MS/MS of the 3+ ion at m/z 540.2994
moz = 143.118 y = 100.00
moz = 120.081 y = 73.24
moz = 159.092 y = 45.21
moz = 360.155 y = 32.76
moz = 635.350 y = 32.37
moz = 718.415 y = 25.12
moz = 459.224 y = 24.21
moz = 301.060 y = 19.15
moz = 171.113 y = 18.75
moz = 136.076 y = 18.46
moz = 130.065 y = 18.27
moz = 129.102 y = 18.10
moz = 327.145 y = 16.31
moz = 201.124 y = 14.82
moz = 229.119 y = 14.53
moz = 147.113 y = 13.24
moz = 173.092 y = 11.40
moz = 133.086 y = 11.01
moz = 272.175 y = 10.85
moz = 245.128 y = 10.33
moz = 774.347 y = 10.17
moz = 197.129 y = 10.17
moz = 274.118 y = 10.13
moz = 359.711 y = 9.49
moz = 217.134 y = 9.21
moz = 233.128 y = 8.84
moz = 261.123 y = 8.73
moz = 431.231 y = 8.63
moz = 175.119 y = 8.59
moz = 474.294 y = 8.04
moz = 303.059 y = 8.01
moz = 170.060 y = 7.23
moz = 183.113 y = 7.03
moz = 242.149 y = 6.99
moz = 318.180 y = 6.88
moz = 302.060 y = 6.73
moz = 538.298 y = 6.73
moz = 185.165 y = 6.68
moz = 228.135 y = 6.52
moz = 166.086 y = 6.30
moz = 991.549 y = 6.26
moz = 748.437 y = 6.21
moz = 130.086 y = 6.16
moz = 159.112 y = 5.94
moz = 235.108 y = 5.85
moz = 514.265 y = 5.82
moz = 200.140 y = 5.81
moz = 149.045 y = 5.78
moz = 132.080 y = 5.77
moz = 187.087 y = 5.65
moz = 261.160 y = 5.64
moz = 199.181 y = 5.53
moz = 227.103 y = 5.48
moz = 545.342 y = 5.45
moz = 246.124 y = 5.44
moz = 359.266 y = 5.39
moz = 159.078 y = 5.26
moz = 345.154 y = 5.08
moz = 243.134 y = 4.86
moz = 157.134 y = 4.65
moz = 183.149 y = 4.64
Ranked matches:
1. GIASWITATPFDVIK - 99%
Monoisotopic mass: 1617.8766 Da
Mass error: -0.2 ppm
Intensity explained: 51%
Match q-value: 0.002
Organism: Mus musculus
Observed mass: 1617.876 Da
Order not shown by the fragments: G1-I2, S4-I6, T7-T9, P10-F11, V13-I14
Peaks accounted for: imm. F at 120.08, y1-H2O at 129.10, y1-NH3 at 130.09, a2 at 143.12, y1 at 147.11, imm. W at 159.09, b2 at 171.11, b3 at 242.15, internal ASW-H2O at 327.15, internal ASW at 345.15, y3 at 359.27, y6^2 at 359.71, internal PFD at 360.16, internal PFDV at 459.22, y4 at 474.29, y6 at 718.42, y9 at 991.55

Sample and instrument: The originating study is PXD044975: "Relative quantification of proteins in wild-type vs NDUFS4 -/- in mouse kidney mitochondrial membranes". Source species: Mus musculus. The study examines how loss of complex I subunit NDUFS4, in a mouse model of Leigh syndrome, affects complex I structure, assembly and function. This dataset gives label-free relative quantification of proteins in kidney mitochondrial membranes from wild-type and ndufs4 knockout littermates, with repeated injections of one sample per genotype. The sample: material: kidney mitochondrial membranes; genotype: wild type; health: healthy; time: age 4-5 weeks. For digestion, trypsin was used. For these measurements the instrument was Q Exactive HF and fragmentation was done by HCD.